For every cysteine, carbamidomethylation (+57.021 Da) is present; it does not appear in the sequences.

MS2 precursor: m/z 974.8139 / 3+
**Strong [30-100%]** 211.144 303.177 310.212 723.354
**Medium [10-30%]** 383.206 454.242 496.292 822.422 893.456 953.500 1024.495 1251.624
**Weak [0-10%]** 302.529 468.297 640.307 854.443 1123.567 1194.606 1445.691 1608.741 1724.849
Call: LPVWAADYVLADYGHGAVMAVPAHDQR
Probability: 99%
Competing matches: n/a
Modified residues: none
Theoretical neutral mass: 2921.4283 Da
Matched intensity: 93%
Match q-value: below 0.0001
Order not fixed by the main ion series: L1-P2, A5-Y13, G14-H15, P22-D25, Q26-R27
Peak assignments: b2 at 211.14 | y6 at 723.35 | y2 at 303.18 | b3 at 310.21 | internal PVW at 383.21 | internal PVWA at 454.24 | y12 at 1251.62 | y9 at 1024.50 | y8 at 893.46 | b4 at 496.29 | y7 at 822.42 | y10 at 1123.57 | a4 at 468.30 | y11 at 1194.61 | y14 at 1445.69 | internal PVWAAD at 640.31

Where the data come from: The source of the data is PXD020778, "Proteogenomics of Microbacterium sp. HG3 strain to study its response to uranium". The origin of the sample is Microbacterium sp. Sample conditions: strain: HG3. Enzymatic digestion was performed using trypsin. The mass spectrometer was Q Exactive HF.